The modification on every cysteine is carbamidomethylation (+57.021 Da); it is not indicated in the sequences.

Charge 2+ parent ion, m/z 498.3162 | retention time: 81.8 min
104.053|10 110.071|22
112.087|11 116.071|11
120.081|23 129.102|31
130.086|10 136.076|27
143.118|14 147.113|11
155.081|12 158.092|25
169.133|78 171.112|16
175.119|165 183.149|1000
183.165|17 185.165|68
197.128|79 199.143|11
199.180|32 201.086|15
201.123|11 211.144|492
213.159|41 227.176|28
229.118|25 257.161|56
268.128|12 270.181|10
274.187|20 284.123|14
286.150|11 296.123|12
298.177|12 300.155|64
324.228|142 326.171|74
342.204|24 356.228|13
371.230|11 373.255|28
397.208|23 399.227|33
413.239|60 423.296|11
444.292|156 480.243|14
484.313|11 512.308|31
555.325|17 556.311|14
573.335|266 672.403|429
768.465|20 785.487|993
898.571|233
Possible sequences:
1. PILVEAVVR, probability 0.99
Mods: none; Precursor mass error: +0.3 ppm; Backbone bonds with an ion: 8 of 8; Measured neutral mass: 994.618 Da
Fragment annotation: 183.149 (a2), 785.487 (y7), 211.144 (b2), 672.403 (y6), 573.335 (y5), 898.571 (y8), 175.119 (y1), 444.292 (y4), 324.228 (b3), 185.165 (internal LV-CO), 300.155 (internal VEA), 413.239 (internal LVEA), 257.161 (y2-NH3), 213.159 (internal LV), 199.180 (internal IL-CO), 227.176 (internal IL), 373.255 (y3), 158.092 (y1-NH3), 229.118 (internal VE), 342.204 (internal LVE), 274.187 (y2), 768.465 (y7-NH3), 555.325 (y5-H2O), 171.112 (internal AV), 201.086 (internal EA), 143.118 (internal AV-CO), 556.311 (y5-NH3), 356.228 (y3-NH3), 201.123 (internal VE-CO), 199.143 (internal VV), 112.087 (immonium R-NH3), 423.296 (b4), 270.181 (internal AVV)

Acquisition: Sample species: Cupriavidus metallidurans CH34. Sample conditions: medium: Tris-buffered mineral salt medium with sodium gluconate. Enzymatic digestion was performed using trypsin. Mass spectrometer: Orbitrap Exploris 480. Fragmentation method: HCD.